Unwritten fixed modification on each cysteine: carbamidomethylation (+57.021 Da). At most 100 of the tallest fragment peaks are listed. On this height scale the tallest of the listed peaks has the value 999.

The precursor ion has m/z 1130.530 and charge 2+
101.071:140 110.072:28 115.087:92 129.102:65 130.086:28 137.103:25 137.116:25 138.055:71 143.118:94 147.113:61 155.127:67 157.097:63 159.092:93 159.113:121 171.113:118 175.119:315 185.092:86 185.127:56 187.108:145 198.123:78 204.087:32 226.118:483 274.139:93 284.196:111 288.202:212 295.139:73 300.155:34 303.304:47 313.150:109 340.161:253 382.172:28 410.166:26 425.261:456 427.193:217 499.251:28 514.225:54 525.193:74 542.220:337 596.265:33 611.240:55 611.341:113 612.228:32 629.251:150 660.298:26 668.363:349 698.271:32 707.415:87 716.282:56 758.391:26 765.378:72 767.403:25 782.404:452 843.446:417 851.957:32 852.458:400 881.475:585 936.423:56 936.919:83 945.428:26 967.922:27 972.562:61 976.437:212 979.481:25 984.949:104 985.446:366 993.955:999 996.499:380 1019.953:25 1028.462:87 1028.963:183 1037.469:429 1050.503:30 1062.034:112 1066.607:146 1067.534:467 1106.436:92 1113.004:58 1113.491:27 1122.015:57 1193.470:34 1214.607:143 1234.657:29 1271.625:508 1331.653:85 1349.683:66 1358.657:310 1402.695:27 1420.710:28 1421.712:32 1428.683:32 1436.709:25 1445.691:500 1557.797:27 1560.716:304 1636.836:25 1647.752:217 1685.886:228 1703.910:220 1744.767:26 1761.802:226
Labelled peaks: 101.071 -> imm. Q; 110.072 -> imm. H; 157.097 -> int. SP-CO; 159.092 -> imm. W; 159.113 -> a2; 175.119 -> y1; 185.092 -> int. SP; 187.108 -> b2; 198.123 -> int. PQ-CO; 226.118 -> int. PQ; 274.139 -> b3; 288.202 -> y2; 295.139 -> int. SPQ-H2O; 313.150 -> int. SPQ; 340.161 -> int. PQN; 425.261 -> y3; 427.193 -> int. SPQN; 499.251 -> b5; 542.220 -> int. PQNSD; 596.265 -> b6-NH3; 611.341 -> y4; 629.251 -> int. PQNSDS; 668.363 -> y5; 765.378 -> y6-NH3; 782.404 -> y6; 881.475 -> y7; 936.423 -> y17-H2O++; 936.919 -> y17-NH3++; 945.428 -> y17++; 979.481 -> y8-NH3; 984.949 -> y18-H2O++; 985.446 -> y18-NH3++; 993.955 -> y18++; 996.499 -> y8; 1028.462 -> y19-H2O++; 1028.963 -> y19-NH3++; 1037.469 -> y19++; 1050.503 -> y9-NH3; 1067.534 -> y9; 1122.015 -> prec-NH3++; 1214.607 -> y10; 1271.625 -> y11; 1358.657 -> y12; 1445.691 -> y13; 1560.716 -> y14; 1647.752 -> y15; 1744.767 -> y16-NH3; 1761.802 -> y16
Leading candidate: SVSPQNSDSSGFADVNGWHLR
Reliability: high
Monoisotopic mass: 2259.0305 Da
Explained intensity: 73%
Backbone bonds with an ion: 19 of 20
From protein: DnaJ homolog subfamily C member 12 (DNAJC12, Q9UKB3)
Location: 158-178
Taxon: Homo sapiens

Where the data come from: Sample organism: Homo sapiens. The sample: strain: HEK293; material: cells; extract: total proteome; method: SILAC labelling; fraction: 03. Peptides were produced with trypsin as the protease. MS2 fragmentation method: HCD.